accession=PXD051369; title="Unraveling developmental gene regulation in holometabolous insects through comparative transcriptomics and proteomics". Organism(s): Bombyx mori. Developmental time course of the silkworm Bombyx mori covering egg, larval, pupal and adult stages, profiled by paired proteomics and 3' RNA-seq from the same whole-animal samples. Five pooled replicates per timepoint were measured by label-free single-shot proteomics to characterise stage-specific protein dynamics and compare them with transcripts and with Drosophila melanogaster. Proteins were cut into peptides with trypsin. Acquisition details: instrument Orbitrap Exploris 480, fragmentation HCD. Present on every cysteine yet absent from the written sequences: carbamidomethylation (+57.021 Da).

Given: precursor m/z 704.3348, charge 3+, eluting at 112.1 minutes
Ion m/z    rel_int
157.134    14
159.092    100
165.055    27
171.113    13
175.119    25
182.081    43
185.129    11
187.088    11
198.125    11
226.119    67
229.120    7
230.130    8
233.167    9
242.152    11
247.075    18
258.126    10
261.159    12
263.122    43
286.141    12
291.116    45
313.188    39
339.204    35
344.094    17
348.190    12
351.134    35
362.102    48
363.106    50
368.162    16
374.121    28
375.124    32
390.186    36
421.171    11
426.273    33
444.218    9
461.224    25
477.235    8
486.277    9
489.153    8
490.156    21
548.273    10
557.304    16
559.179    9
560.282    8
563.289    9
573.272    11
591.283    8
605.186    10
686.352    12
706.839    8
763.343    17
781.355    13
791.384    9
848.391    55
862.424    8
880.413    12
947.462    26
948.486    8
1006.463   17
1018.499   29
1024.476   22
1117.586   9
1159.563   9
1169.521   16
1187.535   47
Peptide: EALGHSGEVSGYPQLFAWY 0.90
Mods: none
Explained intensity: 30%
Bond coverage: 7 of 18
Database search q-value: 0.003
Precursor neutral mass: 2109.983 Da
Annotated peaks: W immonium at 159.092, y1 at 182.081, ALG internal at 242.152, GEV internal at 286.141, PQL internal at 339.204, y2 at 368.162, PQLF internal at 486.277, b14^2+ at 706.839, b8-H2O at 763.343, b8 at 781.355, b9 at 880.413, y17-NH3^2+ at 947.462, b11-H2O at 1006.463, b11 at 1024.476, b12-H2O at 1169.521, b12 at 1187.535